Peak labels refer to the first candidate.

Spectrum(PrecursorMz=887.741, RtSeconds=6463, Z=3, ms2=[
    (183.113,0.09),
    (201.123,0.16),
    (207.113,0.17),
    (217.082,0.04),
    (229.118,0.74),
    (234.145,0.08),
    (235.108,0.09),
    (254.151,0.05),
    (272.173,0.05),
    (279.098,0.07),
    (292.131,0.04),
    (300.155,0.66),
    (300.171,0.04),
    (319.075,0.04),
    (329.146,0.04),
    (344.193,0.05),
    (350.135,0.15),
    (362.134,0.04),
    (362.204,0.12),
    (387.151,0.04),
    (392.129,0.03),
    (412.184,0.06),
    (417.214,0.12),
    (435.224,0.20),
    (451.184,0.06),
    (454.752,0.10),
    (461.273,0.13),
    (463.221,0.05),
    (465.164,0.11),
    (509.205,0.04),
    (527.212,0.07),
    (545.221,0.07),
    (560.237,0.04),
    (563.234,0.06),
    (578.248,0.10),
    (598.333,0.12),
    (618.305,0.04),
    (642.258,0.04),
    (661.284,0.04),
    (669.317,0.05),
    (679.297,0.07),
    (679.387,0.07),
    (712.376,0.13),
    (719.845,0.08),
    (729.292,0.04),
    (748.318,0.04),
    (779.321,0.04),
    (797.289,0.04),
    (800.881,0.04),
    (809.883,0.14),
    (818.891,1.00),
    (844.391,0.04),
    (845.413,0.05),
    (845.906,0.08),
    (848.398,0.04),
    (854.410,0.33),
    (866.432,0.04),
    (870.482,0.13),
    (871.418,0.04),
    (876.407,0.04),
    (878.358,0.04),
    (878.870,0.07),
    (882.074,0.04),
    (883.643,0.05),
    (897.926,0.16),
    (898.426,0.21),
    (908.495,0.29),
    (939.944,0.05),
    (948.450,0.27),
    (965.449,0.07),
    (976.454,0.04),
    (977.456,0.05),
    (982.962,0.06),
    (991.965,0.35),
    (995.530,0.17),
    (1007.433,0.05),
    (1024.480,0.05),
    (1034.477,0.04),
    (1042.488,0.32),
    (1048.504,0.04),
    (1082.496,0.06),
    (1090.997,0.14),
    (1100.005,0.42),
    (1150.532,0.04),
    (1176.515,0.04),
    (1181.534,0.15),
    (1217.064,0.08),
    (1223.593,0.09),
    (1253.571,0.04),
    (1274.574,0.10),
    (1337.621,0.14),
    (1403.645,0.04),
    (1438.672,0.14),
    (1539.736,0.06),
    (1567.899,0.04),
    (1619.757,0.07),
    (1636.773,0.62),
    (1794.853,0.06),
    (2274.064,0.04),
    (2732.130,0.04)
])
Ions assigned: 201.123 (a2) | 207.113 (AY-CO internal) | 217.082 (DT internal) | 229.118 (b2) | 234.145 (y2) | 235.108 (AY internal) | 279.098 (YD internal) | 300.155 (b3) | 344.193 (y3-H2O) | 350.135 (DAY internal) | 362.204 (y3) | 435.224 (a4) | 451.184 (AYDT internal) | 454.752 (y8++) | 461.273 (y4) | 463.221 (b4) | 465.164 (DAYD internal) | 560.237 (b5-H2O) | 578.248 (b5) | 598.333 (y5) | 642.258 (PTTNC[Nethylmaleimide] internal) | 661.284 (b6-H2O) | 669.317 (y11++) | 679.297 (b6) | 712.376 (y6) | 719.845 (y12++) | 729.292 (PTTNC[Nethylmaleimide]S internal) | 748.318 (b7-H2O) | 809.883 (y14-H2O++) | 818.891 (y14++) | 845.413 (y15-H2O++) | 845.906 (y15-NH3++) | 854.410 (y15++) | 882.074 (parent-NH3+++) | 897.926 (y16++) | 898.426 (y16++ isotope) | 908.495 (y8) | 939.944 (y17-NH3++) | 948.450 (y17++) | 982.962 (y18-H2O++) | 991.965 (y18++) | 995.530 (y9) | 1007.433 (b10-H2O) | 1042.488 (y19++) | 1090.997 (y20-H2O++) | 1100.005 (y20++) | 1181.534 (y21++) | 1217.064 (y22++) | 1223.593 (y10) | 1274.574 (y23++) | 1337.621 (y11) | 1438.672 (y12) | 1539.736 (y13) | 1619.757 (y14-NH3) | 1636.773 (y14) | 1794.853 (y16)
Candidate: LDAYDTSTSAPTTNC[Nethylmaleimide]SPVNHVQSK (99%)
PTMs: N-ethylmaleimide on C15
Molecular formula: C111H173N31O43S
Calculated mass: 2660.2024 Da
Explained intensity: 81%
Species: Drosophila melanogaster
Residues the ladder does not order: P17-V18, S23-K24

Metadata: This one is from Drosophila melanogaster. Enzyme: trypsin. Mass spectrometer: Q Exactive Plus. Fragmentation method: HCD.